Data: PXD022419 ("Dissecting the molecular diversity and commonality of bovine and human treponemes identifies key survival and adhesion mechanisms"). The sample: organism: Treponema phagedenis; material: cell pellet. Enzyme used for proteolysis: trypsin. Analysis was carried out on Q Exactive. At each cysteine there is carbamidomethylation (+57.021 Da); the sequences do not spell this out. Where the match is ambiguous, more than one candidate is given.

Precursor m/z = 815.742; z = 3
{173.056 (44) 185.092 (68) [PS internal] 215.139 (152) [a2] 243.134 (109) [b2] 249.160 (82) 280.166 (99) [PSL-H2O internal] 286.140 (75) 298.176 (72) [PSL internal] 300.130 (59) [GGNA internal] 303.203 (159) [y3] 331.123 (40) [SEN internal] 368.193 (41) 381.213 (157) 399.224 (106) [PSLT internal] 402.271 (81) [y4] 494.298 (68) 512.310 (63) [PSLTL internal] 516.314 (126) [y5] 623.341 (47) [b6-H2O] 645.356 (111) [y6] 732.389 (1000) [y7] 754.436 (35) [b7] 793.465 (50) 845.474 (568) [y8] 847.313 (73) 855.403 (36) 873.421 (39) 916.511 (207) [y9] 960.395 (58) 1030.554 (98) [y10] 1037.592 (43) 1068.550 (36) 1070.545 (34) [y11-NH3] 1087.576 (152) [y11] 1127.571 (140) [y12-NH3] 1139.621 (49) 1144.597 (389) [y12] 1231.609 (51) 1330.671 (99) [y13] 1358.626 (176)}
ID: LEPSLTLGCGSWGGNAISENVGVK
P(correct): 0.99
PTMs: only the fixed ones | Calculated monoisotopic mass: 2444.2006 Da | Intensity explained: 79% | Bonds covered: 13 of 23 | Source protein: Aldehyde-alcohol dehydrogenase (adhE, A0A0B7H3C5) | Residues the ladder does not order: L1-E2, P3-L7, G8-S11, G22-K24